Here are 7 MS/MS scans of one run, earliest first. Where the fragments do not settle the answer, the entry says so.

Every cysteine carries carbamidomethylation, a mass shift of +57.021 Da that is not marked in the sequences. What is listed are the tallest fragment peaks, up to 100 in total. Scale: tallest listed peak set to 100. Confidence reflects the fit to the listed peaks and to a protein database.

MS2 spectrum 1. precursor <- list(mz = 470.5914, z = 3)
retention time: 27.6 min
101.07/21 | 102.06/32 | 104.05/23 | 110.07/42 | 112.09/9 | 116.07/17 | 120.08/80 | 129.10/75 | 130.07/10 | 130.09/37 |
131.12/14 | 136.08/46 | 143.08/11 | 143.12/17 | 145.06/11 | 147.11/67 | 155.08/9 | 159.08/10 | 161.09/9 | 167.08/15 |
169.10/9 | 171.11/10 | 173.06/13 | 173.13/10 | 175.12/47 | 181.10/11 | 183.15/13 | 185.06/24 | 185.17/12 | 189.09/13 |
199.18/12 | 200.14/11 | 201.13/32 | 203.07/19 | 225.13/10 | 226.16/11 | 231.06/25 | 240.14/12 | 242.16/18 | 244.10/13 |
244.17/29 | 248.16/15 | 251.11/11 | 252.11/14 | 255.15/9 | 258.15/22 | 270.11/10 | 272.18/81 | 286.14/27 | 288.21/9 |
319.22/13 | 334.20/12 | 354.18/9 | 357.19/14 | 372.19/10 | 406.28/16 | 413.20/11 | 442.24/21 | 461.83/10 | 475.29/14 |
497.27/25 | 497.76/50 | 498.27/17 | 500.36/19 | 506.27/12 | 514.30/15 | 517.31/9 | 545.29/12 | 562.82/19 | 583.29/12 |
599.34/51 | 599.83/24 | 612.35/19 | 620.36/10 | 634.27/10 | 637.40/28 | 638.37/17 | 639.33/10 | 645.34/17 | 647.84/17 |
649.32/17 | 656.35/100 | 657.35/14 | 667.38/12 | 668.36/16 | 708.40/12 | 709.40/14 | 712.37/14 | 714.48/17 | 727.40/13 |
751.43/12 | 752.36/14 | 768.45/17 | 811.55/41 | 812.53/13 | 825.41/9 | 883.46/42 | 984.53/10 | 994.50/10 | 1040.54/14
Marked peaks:
129.10 → y1-H2O
147.11 → y1
497.76 → y9-NH3(2+)
110.07 → imm(H)
883.46 → y8
130.09 → y1-NH3
286.14 → b3
497.27 → y9-H2O(2+)
258.15 → a3
101.07 → imm(Q)
442.24 → y8(2+)
612.35 → y5
562.82 → y10(2+)
768.45 → y7
116.07 → y2-NH3(2+)
248.16 → y2
475.29 → y4
173.06 → b2
751.43 → y7-NH3
506.27 → y9(2+)
145.06 → a2
994.50 → y9-NH3
Best candidate: DGIIQDGVHNITK (very strong)
PTMs: none
Observed mass: 1408.752 Da

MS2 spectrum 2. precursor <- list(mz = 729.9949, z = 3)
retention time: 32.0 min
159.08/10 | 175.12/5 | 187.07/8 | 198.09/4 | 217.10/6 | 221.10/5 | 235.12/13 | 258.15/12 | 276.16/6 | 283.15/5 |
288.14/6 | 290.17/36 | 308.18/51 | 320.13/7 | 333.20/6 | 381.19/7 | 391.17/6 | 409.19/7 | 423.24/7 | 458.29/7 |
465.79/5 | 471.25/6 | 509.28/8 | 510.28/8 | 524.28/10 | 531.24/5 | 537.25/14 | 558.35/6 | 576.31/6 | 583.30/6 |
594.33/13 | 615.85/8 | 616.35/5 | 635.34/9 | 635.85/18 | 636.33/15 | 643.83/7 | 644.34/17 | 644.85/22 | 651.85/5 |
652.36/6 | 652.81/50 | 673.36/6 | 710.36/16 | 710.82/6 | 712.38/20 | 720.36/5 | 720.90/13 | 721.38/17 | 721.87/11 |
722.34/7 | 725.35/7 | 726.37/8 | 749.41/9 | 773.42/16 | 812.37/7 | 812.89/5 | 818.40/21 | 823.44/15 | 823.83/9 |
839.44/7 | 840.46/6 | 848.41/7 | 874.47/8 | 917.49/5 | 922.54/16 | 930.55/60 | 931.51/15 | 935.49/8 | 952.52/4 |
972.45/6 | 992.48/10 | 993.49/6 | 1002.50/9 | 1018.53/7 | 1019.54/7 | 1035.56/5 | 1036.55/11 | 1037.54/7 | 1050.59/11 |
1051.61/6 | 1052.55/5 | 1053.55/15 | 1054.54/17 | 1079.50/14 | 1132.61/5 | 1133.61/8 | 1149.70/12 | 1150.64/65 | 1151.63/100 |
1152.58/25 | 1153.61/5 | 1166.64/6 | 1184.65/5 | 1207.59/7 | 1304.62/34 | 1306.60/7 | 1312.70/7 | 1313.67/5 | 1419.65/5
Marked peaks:
652.81 → y12(2+)
1304.62 → y12
1079.50 → y9
159.08 → a2
992.48 → y8
187.07 → b2
848.41 → y6
812.37 → y15(2+)
333.20 → y2
583.30 → y4
720.36 → y5
283.15 → y4-H2O(2+)
1419.65 → y13
Best candidate: DAYGSAGFDPGASGSQHSYWK (strong)
PTMs: none
Observed mass: 2186.963 Da

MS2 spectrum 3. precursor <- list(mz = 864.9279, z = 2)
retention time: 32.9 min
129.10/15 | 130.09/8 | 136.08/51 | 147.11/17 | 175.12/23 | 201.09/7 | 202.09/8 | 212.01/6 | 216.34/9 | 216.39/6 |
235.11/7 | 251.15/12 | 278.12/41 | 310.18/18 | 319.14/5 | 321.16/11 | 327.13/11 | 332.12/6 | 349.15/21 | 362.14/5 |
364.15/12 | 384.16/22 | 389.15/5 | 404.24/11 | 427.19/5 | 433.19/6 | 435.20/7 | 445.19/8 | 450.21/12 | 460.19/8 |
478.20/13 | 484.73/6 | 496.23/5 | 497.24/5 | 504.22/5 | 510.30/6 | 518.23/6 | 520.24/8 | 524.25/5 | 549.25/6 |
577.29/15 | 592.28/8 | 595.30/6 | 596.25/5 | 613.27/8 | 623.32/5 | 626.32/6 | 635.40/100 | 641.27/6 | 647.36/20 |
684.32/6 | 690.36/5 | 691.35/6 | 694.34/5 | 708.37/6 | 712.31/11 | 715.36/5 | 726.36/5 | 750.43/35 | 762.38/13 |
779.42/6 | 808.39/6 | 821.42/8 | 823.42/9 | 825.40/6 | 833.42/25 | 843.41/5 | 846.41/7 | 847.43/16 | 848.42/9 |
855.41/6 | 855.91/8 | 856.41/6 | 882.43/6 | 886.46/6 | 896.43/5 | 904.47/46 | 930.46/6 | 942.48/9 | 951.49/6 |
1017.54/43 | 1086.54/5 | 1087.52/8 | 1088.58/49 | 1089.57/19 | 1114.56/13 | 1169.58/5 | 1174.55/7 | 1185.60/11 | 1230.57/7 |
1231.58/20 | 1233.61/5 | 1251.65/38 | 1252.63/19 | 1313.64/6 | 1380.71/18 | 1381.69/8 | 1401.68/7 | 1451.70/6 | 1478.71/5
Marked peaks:
136.08 → imm(Y)
1088.58 → y10
904.47 → y8
1017.54 → y9
278.12 → b3
1251.65 → y11
833.42 → y7
349.15 → b4
647.36 → y5
310.18 → y2
1380.71 → y12
147.11 → y1
129.10 → y1-H2O
478.20 → b5
762.38 → y6
712.31 → b7
321.16 → a4
460.19 → b5-H2O
130.09 → y1-NH3
855.91 → prec-H2O(2+)
1401.68 → b14-H2O
641.27 → b6
856.41 → prec-NH3(2+)
510.30 → y4
626.32 → y11(2+)
825.40 → b8
886.46 → y8-H2O
726.36 → y13(2+)
896.43 → b9
Best candidate: GGYAEYALAADHTVYK (very strong)
PTMs: none
Observed mass: 1727.841 Da

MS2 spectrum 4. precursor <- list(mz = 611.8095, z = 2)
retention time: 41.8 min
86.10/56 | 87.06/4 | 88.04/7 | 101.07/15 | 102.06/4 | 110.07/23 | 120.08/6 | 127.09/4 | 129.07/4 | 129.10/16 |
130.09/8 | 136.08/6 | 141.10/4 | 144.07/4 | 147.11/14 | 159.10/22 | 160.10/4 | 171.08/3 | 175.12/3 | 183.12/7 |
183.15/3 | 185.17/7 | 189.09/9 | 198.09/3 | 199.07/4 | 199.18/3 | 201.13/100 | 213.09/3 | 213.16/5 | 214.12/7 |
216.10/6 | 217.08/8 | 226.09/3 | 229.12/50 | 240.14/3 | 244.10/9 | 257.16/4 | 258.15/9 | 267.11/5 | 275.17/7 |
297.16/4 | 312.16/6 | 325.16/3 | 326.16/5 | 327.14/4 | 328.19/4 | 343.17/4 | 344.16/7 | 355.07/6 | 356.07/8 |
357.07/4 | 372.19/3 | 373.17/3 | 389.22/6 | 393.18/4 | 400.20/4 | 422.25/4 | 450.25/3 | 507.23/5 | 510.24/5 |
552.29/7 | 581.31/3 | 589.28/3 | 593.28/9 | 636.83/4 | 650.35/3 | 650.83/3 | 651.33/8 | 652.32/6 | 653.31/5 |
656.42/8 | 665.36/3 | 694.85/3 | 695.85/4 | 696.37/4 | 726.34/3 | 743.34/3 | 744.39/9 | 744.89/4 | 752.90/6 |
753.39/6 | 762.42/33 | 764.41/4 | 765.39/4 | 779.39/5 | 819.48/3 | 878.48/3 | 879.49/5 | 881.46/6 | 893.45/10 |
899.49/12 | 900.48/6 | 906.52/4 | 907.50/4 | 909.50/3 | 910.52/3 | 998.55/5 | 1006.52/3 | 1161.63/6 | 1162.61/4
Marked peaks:
86.10 → imm(L/I)
129.10 → y1-H2O
101.07 → imm(Q)
147.11 → y1
893.45 → y7
258.15 → y2-NH3
189.09 → a2
217.08 → b2
130.09 → y1-NH3
88.04 → a1
275.17 → y2
312.16 → b3-H2O
120.08 → imm(F)
779.39 → y6
422.25 → y3
257.16 → y2-H2O
199.07 → b2-H2O
87.06 → imm(N)
102.06 → imm(E)
1006.52 → y8
650.35 → y5
Best candidate: DTLNEDLFQK (strong)
PTMs: none
Observed mass: 1221.604 Da

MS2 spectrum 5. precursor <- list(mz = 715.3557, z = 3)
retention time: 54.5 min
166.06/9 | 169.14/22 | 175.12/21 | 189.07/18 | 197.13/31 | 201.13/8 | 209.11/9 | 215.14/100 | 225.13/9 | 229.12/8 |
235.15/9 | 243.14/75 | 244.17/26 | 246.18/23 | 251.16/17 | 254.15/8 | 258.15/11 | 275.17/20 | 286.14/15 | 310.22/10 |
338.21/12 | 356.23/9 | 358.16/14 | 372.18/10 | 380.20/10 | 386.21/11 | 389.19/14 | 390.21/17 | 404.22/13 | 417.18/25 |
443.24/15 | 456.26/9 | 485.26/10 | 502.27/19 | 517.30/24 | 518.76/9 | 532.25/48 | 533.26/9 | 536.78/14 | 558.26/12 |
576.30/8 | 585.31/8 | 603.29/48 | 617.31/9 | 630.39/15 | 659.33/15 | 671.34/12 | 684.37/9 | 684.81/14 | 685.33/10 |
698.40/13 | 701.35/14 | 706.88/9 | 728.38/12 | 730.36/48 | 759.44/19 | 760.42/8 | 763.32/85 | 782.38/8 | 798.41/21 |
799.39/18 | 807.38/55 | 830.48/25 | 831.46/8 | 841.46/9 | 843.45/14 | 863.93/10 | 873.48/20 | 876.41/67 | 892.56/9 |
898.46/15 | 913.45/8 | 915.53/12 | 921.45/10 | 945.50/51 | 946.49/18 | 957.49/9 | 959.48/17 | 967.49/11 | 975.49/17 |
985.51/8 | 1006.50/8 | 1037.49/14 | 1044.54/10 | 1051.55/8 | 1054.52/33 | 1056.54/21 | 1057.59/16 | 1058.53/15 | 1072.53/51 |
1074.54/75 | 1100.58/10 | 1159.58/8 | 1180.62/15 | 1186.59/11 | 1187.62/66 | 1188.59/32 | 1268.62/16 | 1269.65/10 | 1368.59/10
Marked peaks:
763.32 → y7
876.41 → y8
1072.53 → b10
532.25 → y5
730.36 → b6
603.29 → y6
1054.52 → b10-H2O
175.12 → y1
502.27 → b4
975.49 → y9
659.33 → y13(2+)
898.46 → b8
536.78 → y10(2+)
967.49 → b9-H2O
310.22 → int PVI
1159.58 → y11
Best candidate: IPYQPMPASSPVICAGGQDR (very strong)
PTMs: only the fixed ones
Observed mass: 2143.045 Da

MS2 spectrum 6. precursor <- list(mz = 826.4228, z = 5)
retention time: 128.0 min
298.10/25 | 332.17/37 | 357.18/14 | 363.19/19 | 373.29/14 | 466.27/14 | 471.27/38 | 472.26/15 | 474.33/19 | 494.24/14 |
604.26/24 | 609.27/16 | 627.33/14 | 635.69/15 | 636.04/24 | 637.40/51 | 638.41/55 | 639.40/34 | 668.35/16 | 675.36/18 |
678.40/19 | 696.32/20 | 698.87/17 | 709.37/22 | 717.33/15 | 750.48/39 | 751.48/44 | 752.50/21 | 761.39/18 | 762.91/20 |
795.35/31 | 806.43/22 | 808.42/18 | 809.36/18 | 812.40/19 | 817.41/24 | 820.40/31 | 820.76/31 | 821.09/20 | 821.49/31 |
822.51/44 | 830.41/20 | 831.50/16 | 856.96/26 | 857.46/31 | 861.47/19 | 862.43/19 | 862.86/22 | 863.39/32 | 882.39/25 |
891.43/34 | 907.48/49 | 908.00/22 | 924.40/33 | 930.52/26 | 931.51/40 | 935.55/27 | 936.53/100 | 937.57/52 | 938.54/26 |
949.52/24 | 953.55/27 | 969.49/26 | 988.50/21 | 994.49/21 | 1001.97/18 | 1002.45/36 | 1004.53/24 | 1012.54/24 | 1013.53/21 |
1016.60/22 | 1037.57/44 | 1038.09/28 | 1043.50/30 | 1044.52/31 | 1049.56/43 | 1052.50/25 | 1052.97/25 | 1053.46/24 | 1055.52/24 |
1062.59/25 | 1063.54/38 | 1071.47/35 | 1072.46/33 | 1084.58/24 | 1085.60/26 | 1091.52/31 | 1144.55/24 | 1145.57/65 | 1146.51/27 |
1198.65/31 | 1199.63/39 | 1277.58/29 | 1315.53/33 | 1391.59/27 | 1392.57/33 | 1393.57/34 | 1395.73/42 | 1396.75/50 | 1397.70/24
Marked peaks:
907.48 → y17(2+)
1049.56 → y29(3+)
795.35 → b13(2+)
857.46 → y16(2+) M+1
856.96 → y16(2+)
298.10 → b2
1012.54 → y19(2+)
1016.60 → y9
806.43 → y15(2+)
762.91 → y14(2+)
675.36 → y19(3+)
831.50 → y7
Best candidate: HCPDLCVVWVDAHADINTPLTTSSGNLHGQPVSFLLR at M+1 (very weak); HCPDLCVVWVDAHADIN[Deamidated]TPLTTSSGNLHGQPVSFLLR (very weak)
A deamidated peptide is hard to tell from a heavier isotope of the unmodified one.
Observed mass: 4127.078 Da (M+1 peak)

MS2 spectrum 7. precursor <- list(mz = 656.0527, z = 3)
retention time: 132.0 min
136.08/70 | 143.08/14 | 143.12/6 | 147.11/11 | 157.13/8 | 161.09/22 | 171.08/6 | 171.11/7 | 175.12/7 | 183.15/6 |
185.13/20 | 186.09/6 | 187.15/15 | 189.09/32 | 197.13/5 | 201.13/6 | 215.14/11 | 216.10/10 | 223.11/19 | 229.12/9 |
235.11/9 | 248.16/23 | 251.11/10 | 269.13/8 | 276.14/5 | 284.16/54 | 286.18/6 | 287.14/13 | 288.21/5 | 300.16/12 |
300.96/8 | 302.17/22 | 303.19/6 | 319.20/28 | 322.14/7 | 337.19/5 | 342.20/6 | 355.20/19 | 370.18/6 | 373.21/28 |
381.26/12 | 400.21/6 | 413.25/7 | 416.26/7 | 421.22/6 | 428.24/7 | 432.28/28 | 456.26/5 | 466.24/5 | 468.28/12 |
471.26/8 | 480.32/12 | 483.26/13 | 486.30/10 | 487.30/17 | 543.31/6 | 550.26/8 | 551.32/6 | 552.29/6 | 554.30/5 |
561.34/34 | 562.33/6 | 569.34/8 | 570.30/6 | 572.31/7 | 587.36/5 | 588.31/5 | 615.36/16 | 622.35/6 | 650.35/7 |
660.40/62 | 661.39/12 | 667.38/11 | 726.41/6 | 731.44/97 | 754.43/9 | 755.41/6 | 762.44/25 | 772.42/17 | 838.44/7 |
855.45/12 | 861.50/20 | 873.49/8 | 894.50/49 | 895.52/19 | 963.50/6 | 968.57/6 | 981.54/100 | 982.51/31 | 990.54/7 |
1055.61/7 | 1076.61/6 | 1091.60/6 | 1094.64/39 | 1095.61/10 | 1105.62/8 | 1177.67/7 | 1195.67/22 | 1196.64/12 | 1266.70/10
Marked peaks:
373.21 → y6-NH3(2+)
762.44 → y6
861.50 → y7
487.30 → y4
615.36 → y5
381.26 → b4
480.32 → b5
1105.62 → b11
990.54 → y8
416.26 → y3
175.12 → y1
1091.60 → y9
303.19 → y2
197.13 → b2
Best candidate: VPLAVPLGQTEVFQALQR (strong)
PTMs: none
Observed mass: 1965.136 Da

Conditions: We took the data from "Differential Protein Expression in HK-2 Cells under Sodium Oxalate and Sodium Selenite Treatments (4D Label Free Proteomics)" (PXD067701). Organism: Homo sapiens. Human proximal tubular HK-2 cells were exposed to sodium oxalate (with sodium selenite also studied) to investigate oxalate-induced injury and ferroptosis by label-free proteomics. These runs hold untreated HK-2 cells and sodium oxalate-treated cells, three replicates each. Sample conditions: strain: HK-2; material: cells; treatment: sodium oxalate. Protein cleavage by trypsin. Instrument: Q Exactive, HCD.